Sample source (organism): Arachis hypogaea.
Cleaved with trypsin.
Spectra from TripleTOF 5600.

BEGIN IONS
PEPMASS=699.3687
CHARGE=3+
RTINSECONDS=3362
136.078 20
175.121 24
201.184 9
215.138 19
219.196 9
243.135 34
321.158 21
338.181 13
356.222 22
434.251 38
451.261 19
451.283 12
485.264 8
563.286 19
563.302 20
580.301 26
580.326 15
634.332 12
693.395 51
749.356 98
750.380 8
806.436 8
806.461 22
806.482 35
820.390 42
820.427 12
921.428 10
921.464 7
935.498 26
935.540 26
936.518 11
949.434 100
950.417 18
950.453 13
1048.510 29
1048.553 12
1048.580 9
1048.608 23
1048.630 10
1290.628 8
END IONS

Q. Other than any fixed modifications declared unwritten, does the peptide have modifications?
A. Yes, the following: an iTRAQ 8-plex tag on the N-terminus.

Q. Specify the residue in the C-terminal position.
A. R, arginine.

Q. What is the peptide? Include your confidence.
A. [+304.2054]-EEADAEVLEILELYR (0.99)

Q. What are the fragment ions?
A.
175.121: y1
338.181: y2
451.261: y3
580.301: y4
693.395: y5
806.482: y6
1048.608: y8
434.251: b1
563.302: b2
634.332: b3
749.356: b4
820.390: b5
949.434: b6
1048.510: b7
1290.628: b9
321.158: y2-17
563.286: y4-17
1048.553: p^2
136.078: Y immonium

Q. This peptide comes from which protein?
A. proline--tRNA ligase (Ahy_B06g080798, A0A444YJ19), residues 193 to 207.

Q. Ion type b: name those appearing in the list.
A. b1, b2, b3, b4, b5, b6, b7 and b9.

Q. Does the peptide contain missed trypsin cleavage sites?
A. None present.

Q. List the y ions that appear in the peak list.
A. y1, y2, y3, y4, y5, y6 and y8.